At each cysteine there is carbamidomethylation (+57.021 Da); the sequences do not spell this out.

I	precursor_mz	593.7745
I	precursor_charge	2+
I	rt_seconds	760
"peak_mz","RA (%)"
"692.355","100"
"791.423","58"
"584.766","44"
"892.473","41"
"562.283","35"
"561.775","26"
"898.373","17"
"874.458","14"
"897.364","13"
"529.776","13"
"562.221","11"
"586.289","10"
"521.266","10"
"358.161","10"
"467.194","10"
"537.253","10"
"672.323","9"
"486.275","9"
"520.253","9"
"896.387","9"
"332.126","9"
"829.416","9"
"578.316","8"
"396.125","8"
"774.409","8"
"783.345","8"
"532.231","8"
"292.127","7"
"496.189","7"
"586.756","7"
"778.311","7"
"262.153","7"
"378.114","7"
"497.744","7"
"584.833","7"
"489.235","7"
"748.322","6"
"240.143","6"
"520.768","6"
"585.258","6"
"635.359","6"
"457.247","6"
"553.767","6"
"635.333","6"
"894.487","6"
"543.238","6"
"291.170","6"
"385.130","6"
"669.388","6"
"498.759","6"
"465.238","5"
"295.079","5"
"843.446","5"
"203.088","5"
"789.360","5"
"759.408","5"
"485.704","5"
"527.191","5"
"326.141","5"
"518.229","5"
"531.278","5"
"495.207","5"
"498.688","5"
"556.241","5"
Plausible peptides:
#1 M(ox)M(ox)TVGGGSSSLK | 99%
PTMs: oxidation on M1 and oxidation on M2
Formula: C46H83N13O19S2
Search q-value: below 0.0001
Neutral mass: 1185.534 Da
Residues whose order the peaks leave open: G7-K12
Identified fragments:
ion	m/z
b2	295.079
b3-CH4SO	332.126
b3-H2O	378.114
b3	396.125
y11 2+	520.253
parent-CH4SO 2+	561.775
y6	578.316
parent-H2O 2+	584.766
parent-NH3 2+	585.258
y7	635.333
y8	692.355
y9	791.423
y10-H2O	874.458
y10	892.473

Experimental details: Material from Flavobacterium sp. F52 was analysed. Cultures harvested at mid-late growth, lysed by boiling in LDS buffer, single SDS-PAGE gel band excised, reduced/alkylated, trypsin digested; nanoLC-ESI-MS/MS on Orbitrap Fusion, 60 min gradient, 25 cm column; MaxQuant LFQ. The sample: strain: DSM2064 (UW101); material: whole cells; medium: minimal A medium with xyloglucan. The proteins underwent trypsin digestion. The instrument used was Orbitrap Fusion.